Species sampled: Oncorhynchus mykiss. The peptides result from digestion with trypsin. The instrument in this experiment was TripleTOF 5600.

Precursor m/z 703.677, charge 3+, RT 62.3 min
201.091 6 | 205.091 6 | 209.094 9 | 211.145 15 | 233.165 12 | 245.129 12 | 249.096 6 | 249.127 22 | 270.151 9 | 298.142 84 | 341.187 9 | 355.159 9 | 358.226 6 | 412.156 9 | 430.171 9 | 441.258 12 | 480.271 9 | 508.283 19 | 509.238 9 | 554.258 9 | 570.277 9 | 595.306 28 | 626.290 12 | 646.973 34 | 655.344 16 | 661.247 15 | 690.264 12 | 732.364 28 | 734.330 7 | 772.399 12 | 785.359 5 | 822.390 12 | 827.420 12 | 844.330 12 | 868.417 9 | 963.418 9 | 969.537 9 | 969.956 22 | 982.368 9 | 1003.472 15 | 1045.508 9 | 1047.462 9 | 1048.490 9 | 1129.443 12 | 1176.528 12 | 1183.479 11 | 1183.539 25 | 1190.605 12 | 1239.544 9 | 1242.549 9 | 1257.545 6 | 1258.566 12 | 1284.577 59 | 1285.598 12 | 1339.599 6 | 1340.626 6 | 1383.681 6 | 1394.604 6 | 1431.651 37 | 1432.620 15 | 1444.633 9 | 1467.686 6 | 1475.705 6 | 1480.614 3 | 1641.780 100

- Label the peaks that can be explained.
  298.142 internal PAE; 430.171 internal HEY; 508.283 internal PAEPL; 595.306 y5; 646.973 y17^3+; 655.344 internal PAEPLF; 732.364 y6; 822.390 b15^2+; 963.418 y8; 969.956 y17^2+; 1183.539 y10; 1284.577 y11; 1431.651 y12; 1641.780 y14

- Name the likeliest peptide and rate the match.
  GIPAEPLFTGYC(+57.02)AHEYKGV
Chance of being right: 99%